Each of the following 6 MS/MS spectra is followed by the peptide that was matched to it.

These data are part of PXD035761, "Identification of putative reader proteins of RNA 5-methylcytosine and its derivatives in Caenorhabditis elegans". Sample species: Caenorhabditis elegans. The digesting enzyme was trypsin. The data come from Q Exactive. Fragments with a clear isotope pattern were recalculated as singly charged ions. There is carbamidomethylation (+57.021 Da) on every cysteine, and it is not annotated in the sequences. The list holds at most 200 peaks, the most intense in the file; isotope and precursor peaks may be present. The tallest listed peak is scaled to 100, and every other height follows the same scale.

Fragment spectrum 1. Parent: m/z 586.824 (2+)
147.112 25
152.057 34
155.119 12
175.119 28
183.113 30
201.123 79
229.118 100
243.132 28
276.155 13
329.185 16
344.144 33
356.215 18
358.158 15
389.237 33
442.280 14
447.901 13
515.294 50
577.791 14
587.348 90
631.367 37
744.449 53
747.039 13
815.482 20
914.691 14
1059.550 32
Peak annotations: y1 = 147.11; a2 = 201.12; b2 = 229.12; internal LE = 243.13; y2 = 276.16; internal LLE = 356.22; b3 = 358.16; y3 = 389.24; y5 = 631.37; y6 = 744.45; y7 = 815.48; y9 = 1059.55
Possible peptides:
  LDEALLELEK	confident, 99%
Species: Caenorhabditis elegans

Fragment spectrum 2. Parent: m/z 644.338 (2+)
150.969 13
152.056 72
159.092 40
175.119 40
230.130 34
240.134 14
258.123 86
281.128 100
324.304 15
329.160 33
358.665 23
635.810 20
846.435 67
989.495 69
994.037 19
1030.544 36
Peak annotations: imm(W) = 159.09; y1 = 175.12; a2 = 230.13; b2 = 258.12; b3 = 329.16; y7 = 846.44; y9 = 1030.54
Possible peptides:
  WAALSLDQEVR	fairly confident, 90%
Species: Caenorhabditis elegans

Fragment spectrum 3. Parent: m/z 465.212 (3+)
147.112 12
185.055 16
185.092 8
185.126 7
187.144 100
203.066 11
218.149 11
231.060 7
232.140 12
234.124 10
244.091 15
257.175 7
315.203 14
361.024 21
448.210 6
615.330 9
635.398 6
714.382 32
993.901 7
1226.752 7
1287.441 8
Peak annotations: y1 = 147.11; a2 = 203.07; y2 = 218.15; b2 = 231.06; y3 = 315.20
Possible peptides:
  DDGCALFYHPAK	fairly confident, 90%
Species: Caenorhabditis elegans

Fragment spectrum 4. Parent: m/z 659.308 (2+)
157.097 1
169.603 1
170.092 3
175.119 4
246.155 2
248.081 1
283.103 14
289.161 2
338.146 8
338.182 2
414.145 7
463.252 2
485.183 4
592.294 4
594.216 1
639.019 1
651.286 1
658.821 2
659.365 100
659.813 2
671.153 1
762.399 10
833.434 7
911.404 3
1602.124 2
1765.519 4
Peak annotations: b3 = 283.10; b4 = 414.15; y5 = 463.25; b5 = 485.18; y6 = 592.29; y8 = 762.40; y9 = 833.43
Possible peptides:
  (-17.03)-QGNMAAGIETGGTK	fairly confident, 90%
Species: Caenorhabditis elegans

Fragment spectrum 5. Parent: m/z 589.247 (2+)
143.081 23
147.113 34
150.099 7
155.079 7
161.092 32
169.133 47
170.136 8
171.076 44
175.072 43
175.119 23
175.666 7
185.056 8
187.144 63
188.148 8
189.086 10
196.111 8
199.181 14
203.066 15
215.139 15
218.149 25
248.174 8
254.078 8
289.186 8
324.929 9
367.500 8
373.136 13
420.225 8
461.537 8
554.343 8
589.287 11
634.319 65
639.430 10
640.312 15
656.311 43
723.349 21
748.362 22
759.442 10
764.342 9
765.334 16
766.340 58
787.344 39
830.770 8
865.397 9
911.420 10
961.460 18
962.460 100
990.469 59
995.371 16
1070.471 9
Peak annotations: y1 = 147.11; a2 = 175.07; b2-H2O = 185.06; b2 = 203.07; y2 = 218.15; y3 = 289.19; b4-H2O = 373.14; y4 = 420.23; y6 = 640.31; y7-CH4SO = 723.35; y7 = 787.34
Possible peptides:
  DSSTM(+15.99)GYMAAK	fairly confident, 85%
  DSSTMGYM(+15.99)AAK	doubtful, 10%
These differ only in where the modification sits.
Species: Caenorhabditis elegans

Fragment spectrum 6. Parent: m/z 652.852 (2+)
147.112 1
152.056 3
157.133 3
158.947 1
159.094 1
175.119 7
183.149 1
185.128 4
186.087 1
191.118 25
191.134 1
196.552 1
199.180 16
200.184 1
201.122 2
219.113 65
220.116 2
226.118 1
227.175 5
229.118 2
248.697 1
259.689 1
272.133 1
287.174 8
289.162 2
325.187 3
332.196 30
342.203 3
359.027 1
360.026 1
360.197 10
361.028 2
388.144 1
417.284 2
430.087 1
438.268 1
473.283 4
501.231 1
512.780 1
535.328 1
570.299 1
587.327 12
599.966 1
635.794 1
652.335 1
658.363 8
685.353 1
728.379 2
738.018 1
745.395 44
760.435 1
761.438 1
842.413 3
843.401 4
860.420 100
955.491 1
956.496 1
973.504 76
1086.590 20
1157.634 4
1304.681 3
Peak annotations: internal AI-CO = 157.13; y1 = 175.12; internal AI = 185.13; internal AN = 186.09; a2 = 191.12; internal II-CO = 199.18; internal II-CO iso1 = 200.18; internal ID-CO = 201.12; b2 = 219.11; b2 iso1 = 220.12; internal II = 227.18; internal ID = 229.12; y2-NH3 = 272.13; y2 = 289.16; b3 = 332.20; internal IID = 342.20; y3 = 360.20; internal DSAN = 388.14; y4 = 473.28; y5-NH3 = 570.30; y5 = 587.33; y6 = 658.36; y7 = 745.40; y8-H2O = 842.41; y8-NH3 = 843.40; y8 = 860.42; y9-H2O = 955.49; y9-H2O iso1 = 956.50; y9 = 973.50; y10 = 1086.59; y11 = 1157.63
Possible peptides:
  FAIIDSANIANR	confident, 99%
Species: Caenorhabditis elegans